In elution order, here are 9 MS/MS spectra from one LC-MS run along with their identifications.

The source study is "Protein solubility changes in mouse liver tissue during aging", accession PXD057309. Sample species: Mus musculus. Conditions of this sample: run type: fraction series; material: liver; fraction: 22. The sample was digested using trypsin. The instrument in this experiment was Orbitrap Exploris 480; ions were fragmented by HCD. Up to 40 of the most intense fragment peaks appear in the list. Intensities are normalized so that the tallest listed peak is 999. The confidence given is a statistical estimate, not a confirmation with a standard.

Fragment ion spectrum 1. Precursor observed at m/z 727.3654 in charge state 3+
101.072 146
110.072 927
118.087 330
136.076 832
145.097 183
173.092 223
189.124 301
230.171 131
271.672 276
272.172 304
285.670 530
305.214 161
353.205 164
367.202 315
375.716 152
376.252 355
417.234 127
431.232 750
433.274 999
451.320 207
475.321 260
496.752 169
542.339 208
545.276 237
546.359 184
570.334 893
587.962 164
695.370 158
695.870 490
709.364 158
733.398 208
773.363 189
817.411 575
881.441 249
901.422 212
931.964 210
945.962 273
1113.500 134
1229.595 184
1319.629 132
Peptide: [TMTpro]-QHYQMIQREDQETAV, probability 99%
Chemical formula: C86[13C]7H147N25[15N]2O31S
Cleavages seen: 11 of 14
Species: Mus musculus
Explained peaks:
101.07	Imm-Q
110.07	Imm-H
118.09	y1
136.08	Imm-Y
145.10	int. TA-CO
173.09	int. TA
189.12	y2
285.67	b2++
305.21	intact tag
367.20	b3++
431.23	b4++
433.27	b1
496.75	b5++
542.34	a2
570.33	b2
695.37	b8++
733.40	b3
817.41	b10++
881.44	b11++
945.96	b12++
1319.63	y11

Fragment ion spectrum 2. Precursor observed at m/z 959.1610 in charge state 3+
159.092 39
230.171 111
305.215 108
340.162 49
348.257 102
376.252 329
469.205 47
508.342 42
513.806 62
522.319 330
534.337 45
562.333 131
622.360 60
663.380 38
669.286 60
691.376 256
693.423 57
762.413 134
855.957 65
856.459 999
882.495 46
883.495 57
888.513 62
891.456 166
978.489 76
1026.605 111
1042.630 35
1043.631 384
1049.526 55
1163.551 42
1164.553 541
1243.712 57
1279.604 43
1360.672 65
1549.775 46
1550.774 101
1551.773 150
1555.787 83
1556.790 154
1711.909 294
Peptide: [TMTpro]-AWEAESADPGGQEAEPPRGQGK[TMTpro], probability 99%
Chemical formula: C111[13C]14H193N31[15N]4O42
Cleavages seen: 12 of 21
Species: Mus musculus
Explained peaks:
159.09	Imm-W
305.22	intact tag
340.16	int. PGGQ
348.26	a1
376.25	b1
469.21	int. PGGQE
508.34	y2
513.81	y7-NH3++
522.32	y7++
534.34	a2
562.33	b2
622.36	y9++
663.38	a3
691.38	b3
693.42	y4
762.41	b4
856.46	y14++
891.46	b5
978.49	b6
1026.61	y7-NH3
1043.63	y7
1049.53	b7
1164.55	b8
1243.71	y9
1711.91	y14

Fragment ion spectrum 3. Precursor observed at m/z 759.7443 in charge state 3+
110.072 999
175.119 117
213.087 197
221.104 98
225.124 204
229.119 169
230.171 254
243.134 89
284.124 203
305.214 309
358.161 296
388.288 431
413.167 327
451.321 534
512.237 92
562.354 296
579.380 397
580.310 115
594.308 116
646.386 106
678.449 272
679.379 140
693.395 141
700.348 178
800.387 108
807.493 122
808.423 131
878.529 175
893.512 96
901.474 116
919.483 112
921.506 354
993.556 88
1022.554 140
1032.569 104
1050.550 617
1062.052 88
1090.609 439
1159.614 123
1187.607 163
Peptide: [Acetyl]-SLDMK[TMTpro]EHPDAEVQK[TMTpro], probability 99%
Chemical formula: C86[13C]14H163N21[15N]4O32S
Cleavages seen: 11 of 13
Species: Mus musculus
Explained peaks:
110.07	Imm-H
213.09	int. PD
225.12	b2-H2O
229.12	int. LD
243.13	b2
284.12	int. PDA
305.21	intact tag
358.16	b3
413.17	int. PDAE
451.32	y1
512.24	int. PDAEV
562.35	y2-NH3
579.38	y2
594.31	b7++
678.45	y3
679.38	int. DMK[TMTpro]
693.40	int. MK[TMTpro]E
700.35	b9++
800.39	b11++
807.49	y4
808.42	int. DMK[TMTpro]E
878.53	y5
893.51	a5
921.51	b5
993.56	y6
1022.55	a6
1050.55	b6
1090.61	y7
1159.61	a7
1187.61	b7

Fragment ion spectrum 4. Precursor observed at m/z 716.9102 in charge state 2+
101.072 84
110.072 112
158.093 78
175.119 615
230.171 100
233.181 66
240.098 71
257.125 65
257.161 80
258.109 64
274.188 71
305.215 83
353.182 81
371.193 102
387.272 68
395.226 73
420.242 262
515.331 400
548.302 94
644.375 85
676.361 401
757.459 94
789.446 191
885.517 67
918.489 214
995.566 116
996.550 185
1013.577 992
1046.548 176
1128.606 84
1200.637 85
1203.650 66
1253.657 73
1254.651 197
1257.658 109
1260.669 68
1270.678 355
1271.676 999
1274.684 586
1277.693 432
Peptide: [TMTpro]-DQQIEQLVR, probability 99%
Chemical formula: C55[13C]7H106N16[15N]2O20
Cleavages seen: 8 of 8
Species: Mus musculus
Explained peaks:
101.07	Imm-Q
158.09	y1-NH3
175.12	y1
240.10	int. EQ-H2O
257.13	int. QQ
257.16	y2-NH3
258.11	int. EQ
274.19	y2
305.22	intact tag
353.18	int. QIE-H2O
371.19	int. QIE
387.27	y3
420.24	b1
515.33	y4
548.30	b2
644.38	y5
676.36	b3
757.46	y6
789.45	b4
885.52	y7
918.49	b5
995.57	y8-H2O
996.55	y8-NH3
1013.58	y8
1046.55	b6

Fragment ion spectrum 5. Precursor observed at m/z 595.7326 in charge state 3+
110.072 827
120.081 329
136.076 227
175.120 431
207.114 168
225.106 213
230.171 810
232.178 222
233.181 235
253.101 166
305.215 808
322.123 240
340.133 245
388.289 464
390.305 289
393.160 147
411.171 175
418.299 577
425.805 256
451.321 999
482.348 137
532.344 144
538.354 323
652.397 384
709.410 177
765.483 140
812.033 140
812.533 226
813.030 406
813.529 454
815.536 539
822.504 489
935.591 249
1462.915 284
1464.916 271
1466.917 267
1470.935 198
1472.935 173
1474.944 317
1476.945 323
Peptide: [TMTpro]-IK[TMTpro]IGLNSK[TMTpro], probability 99%
Chemical formula: C63[13C]21H148N14[15N]6O20
Cleavages seen: 7 of 7
Species: Mus musculus
Explained peaks:
305.22	intact tag
390.31	a1
418.30	b1
425.81	b2++
451.32	y1
482.35	b3++
538.35	y2
652.40	y3
765.48	y4
822.50	y5
935.59	y6

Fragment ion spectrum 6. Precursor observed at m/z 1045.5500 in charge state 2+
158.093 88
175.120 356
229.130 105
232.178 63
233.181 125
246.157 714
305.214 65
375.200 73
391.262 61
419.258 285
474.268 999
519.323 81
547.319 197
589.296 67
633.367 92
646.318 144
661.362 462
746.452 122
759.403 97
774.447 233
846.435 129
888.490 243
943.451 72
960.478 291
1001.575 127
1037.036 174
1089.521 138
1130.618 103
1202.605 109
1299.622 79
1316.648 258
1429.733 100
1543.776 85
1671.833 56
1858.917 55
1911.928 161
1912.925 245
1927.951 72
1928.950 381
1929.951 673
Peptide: [TMTpro]-NQNINLENSLGDVEAR, probability 99%
Chemical formula: C80[13C]7H145N25[15N]2O32
Cleavages seen: 15 of 15
Species: Mus musculus
Explained peaks:
158.09	y1-NH3
175.12	y1
229.13	y2-NH3
246.16	y2
305.21	intact tag
375.20	y3
391.26	a1
419.26	b1
474.27	y4
519.32	a2
547.32	b2
589.30	y5
633.37	a3
646.32	y6
661.36	b3
746.45	a4
759.40	y7
774.45	b4
846.44	y8
888.49	b5
943.45	y9-NH3
960.48	y9
1001.58	b6
1037.04	prec-NH3++
1089.52	y10
1130.62	b7
1202.61	y11
1299.62	y12-NH3
1316.65	y12
1429.73	y13
1543.78	y14
1671.83	y15

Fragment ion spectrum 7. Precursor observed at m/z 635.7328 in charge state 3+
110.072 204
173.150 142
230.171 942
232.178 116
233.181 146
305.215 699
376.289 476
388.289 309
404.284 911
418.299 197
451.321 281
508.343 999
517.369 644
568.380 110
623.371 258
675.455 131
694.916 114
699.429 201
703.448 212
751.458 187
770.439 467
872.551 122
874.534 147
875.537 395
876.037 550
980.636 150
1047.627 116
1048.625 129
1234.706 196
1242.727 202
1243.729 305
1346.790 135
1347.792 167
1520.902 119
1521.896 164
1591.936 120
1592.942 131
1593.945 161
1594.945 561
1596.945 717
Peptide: [TMTpro]-VLWK[TMTpro]FDGK[TMTpro], probability 99%
Chemical formula: C73[13C]21H148N14[15N]6O20
Cleavages seen: 7 of 7
Explained peaks:
305.22	intact tag
376.29	a1
404.28	b1
451.32	y1
508.34	y2
517.37	b2
568.38	b4++
623.37	y3
675.46	a3
694.92	y6++
699.43	b6++
703.45	b3
751.46	y7++
770.44	y4

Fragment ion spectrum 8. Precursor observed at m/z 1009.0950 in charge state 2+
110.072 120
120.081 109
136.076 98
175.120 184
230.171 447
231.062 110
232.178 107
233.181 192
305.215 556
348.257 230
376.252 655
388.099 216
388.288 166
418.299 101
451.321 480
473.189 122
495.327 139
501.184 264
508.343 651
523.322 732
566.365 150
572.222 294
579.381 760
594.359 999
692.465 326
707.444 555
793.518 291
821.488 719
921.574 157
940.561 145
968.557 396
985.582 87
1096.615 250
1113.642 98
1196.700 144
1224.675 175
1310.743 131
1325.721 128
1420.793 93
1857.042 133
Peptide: [TMTpro]-AFALNFQQTIAGK[TMTpro], probability 99%
Chemical formula: C81[13C]14H151N19[15N]4O24
Cleavages seen: 12 of 12
Species: Mus musculus
Explained peaks:
120.08	Imm-F
305.22	intact tag
348.26	a1
376.25	b1
451.32	y1
495.33	a2
508.34	y2
523.32	b2
566.37	a3
579.38	y3
594.36	b3
692.47	y4
707.44	b4
793.52	y5
821.49	b5
921.57	y6
940.56	a6
968.56	b6
1096.62	b7
1196.70	y8
1224.68	b8
1310.74	y9
1325.72	b9
1420.79	b10-H2O

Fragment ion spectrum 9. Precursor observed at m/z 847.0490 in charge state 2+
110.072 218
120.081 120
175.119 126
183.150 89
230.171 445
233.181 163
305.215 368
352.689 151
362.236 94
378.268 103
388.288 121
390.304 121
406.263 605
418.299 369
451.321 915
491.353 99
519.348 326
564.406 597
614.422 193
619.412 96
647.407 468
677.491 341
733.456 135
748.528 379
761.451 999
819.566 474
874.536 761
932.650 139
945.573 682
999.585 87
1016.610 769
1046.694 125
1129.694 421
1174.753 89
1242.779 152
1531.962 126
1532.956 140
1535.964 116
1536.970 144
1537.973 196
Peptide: [TMTpro]-TLQNIAALLK[TMTpro], probability 99%
Chemical formula: C65[13C]14H139N15[15N]4O20
Cleavages seen: 9 of 9
Species: Mus musculus
Explained peaks:
305.22	intact tag
378.27	a1
406.26	b1
451.32	y1
491.35	a2
519.35	b2
564.41	y2
619.41	a3
647.41	b3
677.49	y3
733.46	a4
748.53	y4
761.45	b4
819.57	y5
874.54	b5
932.65	y6
945.57	b6
999.59	b7-NH3
1016.61	b7
1046.69	y7
1129.69	b8
1174.75	y8
1242.78	b9